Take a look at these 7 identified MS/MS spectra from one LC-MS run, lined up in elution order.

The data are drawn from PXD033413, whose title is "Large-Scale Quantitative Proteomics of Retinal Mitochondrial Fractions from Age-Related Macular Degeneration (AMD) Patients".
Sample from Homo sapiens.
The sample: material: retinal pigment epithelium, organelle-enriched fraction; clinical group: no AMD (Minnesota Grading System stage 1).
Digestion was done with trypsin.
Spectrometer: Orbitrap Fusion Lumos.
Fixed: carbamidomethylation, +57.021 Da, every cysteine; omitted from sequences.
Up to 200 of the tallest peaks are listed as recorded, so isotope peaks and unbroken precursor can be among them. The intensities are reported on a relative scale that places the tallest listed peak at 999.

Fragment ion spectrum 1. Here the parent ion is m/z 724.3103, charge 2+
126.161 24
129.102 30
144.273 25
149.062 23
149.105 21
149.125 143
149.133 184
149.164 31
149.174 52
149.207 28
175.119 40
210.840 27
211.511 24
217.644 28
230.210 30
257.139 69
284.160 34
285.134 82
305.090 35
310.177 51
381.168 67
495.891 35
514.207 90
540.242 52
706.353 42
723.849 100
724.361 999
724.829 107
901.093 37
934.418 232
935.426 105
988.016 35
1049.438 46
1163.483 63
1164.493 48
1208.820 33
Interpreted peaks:
175.119 → y1
257.139 → a2
285.134 → b2
381.168 → b3-H2O
514.207 → b4
934.418 → y8
935.426 → y8 iso1
1049.438 → y9
1163.483 → y10
1164.493 → y10 iso1
Leading candidate: HFNDPGSPCFNR
How sure: 90%
Explained intensity: 27%
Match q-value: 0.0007
From protein: E3 ubiquitin-protein ligase RNF14 (RNF14, Q9UBS8)
Organism: Homo sapiens
Neutral mass: 1446.606 Da
Order not fixed by the main ion series: H1-F2, P5-N11

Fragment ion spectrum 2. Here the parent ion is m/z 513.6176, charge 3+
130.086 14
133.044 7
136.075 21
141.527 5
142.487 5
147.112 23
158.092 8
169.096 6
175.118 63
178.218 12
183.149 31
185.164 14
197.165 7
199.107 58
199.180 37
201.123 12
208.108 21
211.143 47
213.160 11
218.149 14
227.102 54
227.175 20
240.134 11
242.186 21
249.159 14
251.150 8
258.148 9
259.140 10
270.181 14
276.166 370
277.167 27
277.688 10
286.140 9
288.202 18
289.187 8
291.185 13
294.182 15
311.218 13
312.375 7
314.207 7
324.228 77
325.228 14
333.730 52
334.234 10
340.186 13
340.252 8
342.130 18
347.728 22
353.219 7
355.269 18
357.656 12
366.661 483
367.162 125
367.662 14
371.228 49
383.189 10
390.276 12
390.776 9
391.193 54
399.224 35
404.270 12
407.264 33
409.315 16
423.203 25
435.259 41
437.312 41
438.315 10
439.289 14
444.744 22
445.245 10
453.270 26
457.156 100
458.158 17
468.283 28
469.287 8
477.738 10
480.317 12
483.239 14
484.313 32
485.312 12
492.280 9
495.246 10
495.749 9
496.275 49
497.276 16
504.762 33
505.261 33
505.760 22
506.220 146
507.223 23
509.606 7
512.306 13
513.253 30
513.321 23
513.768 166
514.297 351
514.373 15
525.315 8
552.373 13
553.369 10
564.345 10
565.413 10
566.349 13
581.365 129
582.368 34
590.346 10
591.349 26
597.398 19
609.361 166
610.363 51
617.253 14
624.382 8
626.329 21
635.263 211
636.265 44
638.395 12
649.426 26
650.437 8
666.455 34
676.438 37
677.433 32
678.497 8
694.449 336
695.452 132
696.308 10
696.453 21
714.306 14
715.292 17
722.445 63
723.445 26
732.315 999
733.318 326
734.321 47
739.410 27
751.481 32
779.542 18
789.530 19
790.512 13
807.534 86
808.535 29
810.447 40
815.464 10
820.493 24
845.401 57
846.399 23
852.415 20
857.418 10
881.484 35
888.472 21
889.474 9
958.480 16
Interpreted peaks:
158.092 → y1-NH3
175.118 → y1
183.149 → internal PL-CO
199.107 → internal EP-CO
199.180 → internal LL-CO
211.143 → internal PL
227.102 → internal EP
227.175 → internal LL
242.186 → b2
259.140 → y2-NH3
276.166 → y2
277.167 → y2 iso1
291.185 → b5++
324.228 → internal PLL
325.228 → internal PLL iso1
340.186 → internal EPL
342.130 → internal PED
347.728 → b6++
353.219 → b3-H2O
357.656 → y6-H2O++
366.661 → y6++
367.162 → y6++ iso1
367.662 → y6++ iso2
371.228 → b3
391.193 → y3
404.270 → b7++
423.203 → y7++
437.312 → internal PLLL
438.315 → internal PLLL iso1
453.270 → internal EPLL
457.156 → internal PEDD
458.158 → internal PEDD iso1
468.283 → b4
469.287 → b4 iso1
506.220 → y4
507.223 → y4 iso1
553.369 → a5
581.365 → b5
582.368 → b5 iso1
617.253 → y5-H2O
635.263 → y5
636.265 → y5 iso1
666.455 → a6
676.438 → b6-H2O
694.449 → b6
695.452 → b6 iso1
696.453 → b6 iso2
714.306 → y6-H2O
715.292 → y6-NH3
732.315 → y6
733.318 → y6 iso1
734.321 → y6 iso2
779.542 → a7
789.530 → b7-H2O
790.512 → b7-NH3
807.534 → b7
808.535 → b7 iso1
845.401 → y7
846.399 → y7 iso1
958.480 → y8
Leading candidate: IKEPLLLPEDDTR
How sure: 99%
Explained intensity: 68%
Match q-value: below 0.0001
From protein: Cadherin-3 (CDH3, P22223)
Organism: Homo sapiens
Neutral mass: 1537.831 Da
Order not fixed by the main ion series: I1-K2

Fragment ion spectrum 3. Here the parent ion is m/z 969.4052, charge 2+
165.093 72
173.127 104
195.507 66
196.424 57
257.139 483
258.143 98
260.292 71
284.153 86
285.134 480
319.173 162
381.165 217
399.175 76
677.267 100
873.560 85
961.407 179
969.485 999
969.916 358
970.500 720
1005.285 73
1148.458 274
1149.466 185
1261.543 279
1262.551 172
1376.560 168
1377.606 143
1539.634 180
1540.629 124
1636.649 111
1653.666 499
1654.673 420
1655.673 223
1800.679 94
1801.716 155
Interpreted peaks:
257.139 → a2
258.143 → a2 iso1
285.134 → b2
319.173 → y3
381.165 → b3-H2O
399.175 → b3
677.267 → b5
1148.458 → y9
1149.466 → y9 iso1
1261.543 → y10
1262.551 → y10 iso1
1376.560 → y11
1539.634 → y12
1540.629 → y12 iso1
1636.649 → y13-NH3
1653.666 → y13
1654.673 → y13 iso1
1655.673 → y13 iso2
Leading candidate: HFNYDICQSCFFSGR
How sure: 90%
Explained intensity: 57%
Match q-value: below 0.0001
From protein: Dystrophin (DMD, P11532)
Organism: Homo sapiens
Neutral mass: 1936.796 Da
Order not fixed by the main ion series: H1-F2, C7-F12, S13-R15

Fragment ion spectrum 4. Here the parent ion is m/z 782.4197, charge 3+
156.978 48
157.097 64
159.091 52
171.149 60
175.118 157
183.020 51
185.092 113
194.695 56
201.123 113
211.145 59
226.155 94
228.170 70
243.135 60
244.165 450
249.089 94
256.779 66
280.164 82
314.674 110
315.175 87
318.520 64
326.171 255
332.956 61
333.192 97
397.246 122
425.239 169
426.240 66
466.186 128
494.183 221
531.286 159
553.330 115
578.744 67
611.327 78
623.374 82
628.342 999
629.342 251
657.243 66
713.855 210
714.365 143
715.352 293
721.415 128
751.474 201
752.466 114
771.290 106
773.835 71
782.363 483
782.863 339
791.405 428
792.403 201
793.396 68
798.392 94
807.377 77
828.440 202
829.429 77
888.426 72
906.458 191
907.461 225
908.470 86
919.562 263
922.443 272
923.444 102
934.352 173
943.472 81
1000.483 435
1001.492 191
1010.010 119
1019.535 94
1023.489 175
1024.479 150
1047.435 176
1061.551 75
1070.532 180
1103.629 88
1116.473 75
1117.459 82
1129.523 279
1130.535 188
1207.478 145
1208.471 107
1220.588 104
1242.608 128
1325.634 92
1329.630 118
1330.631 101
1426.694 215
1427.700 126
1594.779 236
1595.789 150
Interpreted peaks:
159.091 → Imm-W
171.149 → a2
326.171 → internal PLD
333.192 → y2
425.239 → internal PLDV
426.240 → internal PLDV iso1
713.855 → y13++
715.352 → y6
751.474 → b7
828.440 → y7
919.562 → b9
943.472 → y8
1000.483 → y9
1001.492 → y9 iso1
1010.010 → y19++
1103.629 → b11
1129.523 → y10
1130.535 → y10 iso1
1242.608 → y11
1329.630 → y12
1330.631 → y12 iso1
1426.694 → y13
1427.700 → y13 iso1
1594.779 → y15
1595.789 → y15 iso1
Leading candidate: VVKPLDVPAPSLEGDLGSTHWK
How sure: 98%
Explained intensity: 32%
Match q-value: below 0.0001
From protein: Synemin (SYNM, O15061)
Organism: Homo sapiens
Neutral mass: 2344.237 Da
Order not fixed by the main ion series: V1-K3, P4-V7, P8-A9, G17-H20, W21-K22

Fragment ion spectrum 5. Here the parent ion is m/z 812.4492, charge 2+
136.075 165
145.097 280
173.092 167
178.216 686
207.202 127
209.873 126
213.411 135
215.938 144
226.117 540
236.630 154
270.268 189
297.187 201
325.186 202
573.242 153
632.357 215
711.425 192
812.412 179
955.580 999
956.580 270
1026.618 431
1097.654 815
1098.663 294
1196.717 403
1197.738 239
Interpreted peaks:
226.117 → internal PGA
325.186 → internal PGAV
632.357 → y6
711.425 → y15++
955.580 → y9
956.580 → y9 iso1
1026.618 → y10
1097.654 → y11
1098.663 → y11 iso1
1196.717 → y12
Leading candidate: DSPGAVAAPLISGVEIK
How sure: 90%
Explained intensity: 60%
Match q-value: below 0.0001
From protein: Intermembrane lipid transfer protein VPS13D (VPS13D, Q5THJ4)
Organism: Homo sapiens
Neutral mass: 1622.884 Da
Order not fixed by the main ion series: D1-S2, P3-A5, P9-I11, S12-K17

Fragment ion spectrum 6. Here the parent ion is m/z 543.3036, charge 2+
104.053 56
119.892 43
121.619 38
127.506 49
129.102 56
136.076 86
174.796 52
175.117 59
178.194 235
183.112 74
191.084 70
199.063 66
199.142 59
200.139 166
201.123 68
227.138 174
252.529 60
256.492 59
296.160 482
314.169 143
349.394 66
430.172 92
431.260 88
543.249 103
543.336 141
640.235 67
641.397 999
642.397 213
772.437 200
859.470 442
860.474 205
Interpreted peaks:
104.053 → Imm-M
129.102 → y1-H2O
183.112 → internal LS-H2O
199.142 → a2
201.123 → internal LS
227.138 → b2
296.160 → b3-H2O
314.169 → b3
431.260 → y4
641.397 → y6
642.397 → y6 iso1
772.437 → y7
859.470 → y8
860.474 → y8 iso1
Leading candidate: [Acetyl]-ALSMPLNGLK
How sure: 90%
Explained intensity: 69%
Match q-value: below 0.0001
From protein: Chloride intracellular channel protein 4 (CLIC4, Q9Y696)
Organism: Homo sapiens
Neutral mass: 1084.593 Da
Order not fixed by the main ion series: A1-L2, P5-L6, N7-K10

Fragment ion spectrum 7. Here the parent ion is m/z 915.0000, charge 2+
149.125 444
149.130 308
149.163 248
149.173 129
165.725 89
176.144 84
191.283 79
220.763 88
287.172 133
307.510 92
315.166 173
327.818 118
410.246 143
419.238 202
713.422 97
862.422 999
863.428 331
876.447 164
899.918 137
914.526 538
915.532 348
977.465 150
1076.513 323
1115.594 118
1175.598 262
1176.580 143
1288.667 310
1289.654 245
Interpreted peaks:
287.172 → a4
315.166 → b4
410.246 → b5-H2O
419.238 → y3
862.422 → y7
863.428 → y7 iso1
1076.513 → y9
1175.598 → y10
1288.667 → y11
Leading candidate: SAGVLLLVVDPCSVPFR
How sure: 90%
Explained intensity: 44%
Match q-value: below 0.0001
From protein: Cell surface hyaluronidase CEMIP2 (CEMIP2, Q9UHN6)
Organism: Homo sapiens
Neutral mass: 1827.985 Da
Order not fixed by the main ion series: S1-V4, V9-D10, P11-V14, P15-R17